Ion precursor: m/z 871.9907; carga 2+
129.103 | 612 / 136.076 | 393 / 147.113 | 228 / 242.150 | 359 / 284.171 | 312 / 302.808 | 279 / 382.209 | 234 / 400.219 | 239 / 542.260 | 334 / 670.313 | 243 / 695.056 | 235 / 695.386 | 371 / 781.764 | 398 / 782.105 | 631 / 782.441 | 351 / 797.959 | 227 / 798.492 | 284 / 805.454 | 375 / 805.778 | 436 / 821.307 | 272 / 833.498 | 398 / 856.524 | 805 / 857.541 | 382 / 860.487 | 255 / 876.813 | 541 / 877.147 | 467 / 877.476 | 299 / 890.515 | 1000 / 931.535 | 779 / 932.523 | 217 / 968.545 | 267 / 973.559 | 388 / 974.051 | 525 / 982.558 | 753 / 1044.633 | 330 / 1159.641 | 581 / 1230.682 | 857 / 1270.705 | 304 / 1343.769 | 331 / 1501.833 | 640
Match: IQSALADIAQSQLKTR
Match probability: 0.90
Mods: none
Formula: C74H131N23O25
Calculated monoisotopic mass: 1741.9686 Da
Mass error: -1.0 ppm
Intensity explained: 25%
Cleavages seen: 6 of 15
Source protein: Mediator of RNA polymerase II transcription subunit 21 (Med21, Q9CQ39)
Protein positions: 118-133
Observed mass: 1741.967 Da
Order taken from the database: I1-Q2, S3-A4, D7-I8, Q10-R16
Ion assignments:
m/z 242.150: b2
m/z 382.209: b4-H2O
m/z 400.219: b4
m/z 860.487: y7
m/z 931.535: y8
m/z 1159.641: y10
m/z 1230.682: y11
m/z 1343.769: y12
m/z 1501.833: y14

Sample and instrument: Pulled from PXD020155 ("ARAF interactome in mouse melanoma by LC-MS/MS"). The sample under study is from Mus musculus. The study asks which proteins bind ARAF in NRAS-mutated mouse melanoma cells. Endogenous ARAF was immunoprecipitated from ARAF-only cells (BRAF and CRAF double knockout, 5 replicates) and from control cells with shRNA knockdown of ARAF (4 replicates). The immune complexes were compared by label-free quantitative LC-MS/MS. Sample conditions: strain: NRAS-mutated mouse melanoma cells; material: cultured melanoma cells; medium: HAM F-12 with 10% fetal bovine serum; extract: anti-ARAF immunoprecipitation, on-bead tryptic digest. Enzyme: trypsin. The instrument in this experiment was Q Exactive HF-X; ions were fragmented by HCD.